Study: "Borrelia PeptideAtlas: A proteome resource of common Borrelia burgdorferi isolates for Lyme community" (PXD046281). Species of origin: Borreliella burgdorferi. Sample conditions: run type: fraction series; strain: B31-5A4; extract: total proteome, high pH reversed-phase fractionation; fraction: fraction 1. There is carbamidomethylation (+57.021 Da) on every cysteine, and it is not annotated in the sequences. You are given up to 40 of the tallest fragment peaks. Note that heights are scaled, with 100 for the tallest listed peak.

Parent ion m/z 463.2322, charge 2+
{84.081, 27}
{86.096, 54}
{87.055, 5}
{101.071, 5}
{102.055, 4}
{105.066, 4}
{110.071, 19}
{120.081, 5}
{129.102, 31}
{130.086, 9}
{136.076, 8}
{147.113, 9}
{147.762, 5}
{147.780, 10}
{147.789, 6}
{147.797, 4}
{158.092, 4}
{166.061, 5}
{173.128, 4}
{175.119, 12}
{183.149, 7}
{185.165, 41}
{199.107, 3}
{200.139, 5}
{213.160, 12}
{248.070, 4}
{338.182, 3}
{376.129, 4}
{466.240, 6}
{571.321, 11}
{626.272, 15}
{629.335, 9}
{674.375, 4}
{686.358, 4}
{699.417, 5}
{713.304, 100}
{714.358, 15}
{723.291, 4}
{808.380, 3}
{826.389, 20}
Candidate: VLSCQYR (high)
Molecular formula: C39H64N12O12S
Intensity explained: 58%
Bond coverage: 6 of 6
Precursor neutral mass: 924.450 Da
Residues the ladder does not order: none
Annotated peaks:
{84.081, 27} "unassigned"
{86.096, 54} "immonium L/I"
{87.055, 5} "unassigned"
{101.071, 5} "immonium Q"
{102.055, 4} "unassigned"
{105.066, 4} "unassigned"
{110.071, 19} "unassigned"
{120.081, 5} "unassigned"
{129.102, 31} "unassigned"
{130.086, 9} "unassigned"
{136.076, 8} "immonium Y"
{147.113, 9} "unassigned"
{147.762, 5} "unassigned"
{147.780, 10} "unassigned"
{147.789, 6} "unassigned"
{147.797, 4} "unassigned"
{158.092, 4} "y1-NH3"
{166.061, 5} "unassigned"
{173.128, 4} "unassigned"
{175.119, 12} "y1"
{183.149, 7} "unassigned"
{185.165, 41} "a2"
{199.107, 3} "unassigned"
{200.139, 5} "unassigned"
{213.160, 12} "b2"
{248.070, 4} "internal SC"
{338.182, 3} "y2"
{376.129, 4} "internal SCQ"
{466.240, 6} "y3"
{571.321, 11} "unassigned"
{626.272, 15} "y4"
{629.335, 9} "unassigned"
{674.375, 4} "unassigned"
{686.358, 4} "unassigned"
{699.417, 5} "unassigned"
{713.304, 100} "y5"
{714.358, 15} "unassigned"
{723.291, 4} "unassigned"
{808.380, 3} "y6-H2O"
{826.389, 20} "y6"